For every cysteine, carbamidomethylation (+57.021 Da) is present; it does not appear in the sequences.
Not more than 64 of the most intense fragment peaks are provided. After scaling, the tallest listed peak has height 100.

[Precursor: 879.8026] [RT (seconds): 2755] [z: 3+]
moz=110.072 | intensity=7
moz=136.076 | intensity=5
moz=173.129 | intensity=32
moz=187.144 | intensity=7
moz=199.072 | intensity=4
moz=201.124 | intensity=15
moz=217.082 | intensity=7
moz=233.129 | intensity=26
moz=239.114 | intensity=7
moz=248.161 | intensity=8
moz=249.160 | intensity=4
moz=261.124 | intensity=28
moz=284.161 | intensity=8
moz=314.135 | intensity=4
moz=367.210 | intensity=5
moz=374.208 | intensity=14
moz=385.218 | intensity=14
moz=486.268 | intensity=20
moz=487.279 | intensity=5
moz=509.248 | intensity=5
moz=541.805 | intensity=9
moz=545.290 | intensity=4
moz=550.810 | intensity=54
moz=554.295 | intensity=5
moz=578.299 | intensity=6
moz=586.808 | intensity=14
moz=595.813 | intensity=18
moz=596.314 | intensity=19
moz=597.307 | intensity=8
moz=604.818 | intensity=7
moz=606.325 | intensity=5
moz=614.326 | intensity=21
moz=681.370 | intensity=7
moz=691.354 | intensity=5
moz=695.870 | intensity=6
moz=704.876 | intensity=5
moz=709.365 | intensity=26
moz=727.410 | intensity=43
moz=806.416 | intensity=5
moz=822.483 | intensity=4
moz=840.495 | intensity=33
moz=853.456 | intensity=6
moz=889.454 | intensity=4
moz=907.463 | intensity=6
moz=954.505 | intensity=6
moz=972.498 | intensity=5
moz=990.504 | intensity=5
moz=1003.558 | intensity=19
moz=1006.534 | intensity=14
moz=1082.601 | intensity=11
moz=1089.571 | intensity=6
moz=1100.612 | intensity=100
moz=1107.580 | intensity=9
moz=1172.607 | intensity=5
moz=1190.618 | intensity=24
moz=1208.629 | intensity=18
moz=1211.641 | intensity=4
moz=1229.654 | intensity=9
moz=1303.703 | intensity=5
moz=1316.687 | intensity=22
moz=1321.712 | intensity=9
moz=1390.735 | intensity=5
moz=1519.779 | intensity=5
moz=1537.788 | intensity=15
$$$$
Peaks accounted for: 110.07 -> imm(H); 136.08 -> imm(Y); 173.13 -> a2; 199.07 -> int(SE-H2O); 201.12 -> b2; 217.08 -> int(SE); 233.13 -> int(PY-CO); 239.11 -> int(TH); 248.16 -> y2; 261.12 -> int(PY); 314.14 -> int(SEP); 367.21 -> y3-H2O; 374.21 -> int(PYI); 385.22 -> y3; 486.27 -> y4; 541.81 -> y9-H2O++; 545.29 -> b11-H2O++; 550.81 -> y9++; 554.30 -> b11++; 595.81 -> b12-H2O++; 596.31 -> y5-H2O; 604.82 -> b12++; 606.33 -> y10-H2O++; 614.33 -> y5; 681.37 -> a7; 691.35 -> b7-H2O; 695.87 -> b14-H2O++; 704.88 -> b14++; 709.37 -> b7; 727.41 -> y6; 806.42 -> b8; 822.48 -> y7-H2O; 840.50 -> y7; 889.45 -> b9-H2O; 907.46 -> b9; 1003.56 -> y8; 1006.53 -> b10; 1082.60 -> y9-H2O; 1089.57 -> b11-H2O; 1100.61 -> y9; 1107.58 -> b11; 1208.63 -> b12; 1211.64 -> y10-H2O; 1229.65 -> y10; 1303.70 -> b13-H2O; 1316.69 -> y11; 1321.71 -> b13; 1390.74 -> b14-H2O; 1519.78 -> b15-H2O; 1537.79 -> b15
Assignment: SLGNSLHPTVTTISEPYIIQTHTK, very high
Chemical formula: C117H189N31O38 | Matched intensity: 87% | Bonds covered: 17 of 23 | Protein: Leucine-rich repeat-containing protein 4 (LRRC4, Q9HBW1) | Residues: 622-645 | Organism: Homo sapiens | Neutral mass: 2636.386 Da

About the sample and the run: Taxonomy: Homo sapiens. Fragmented using HCD.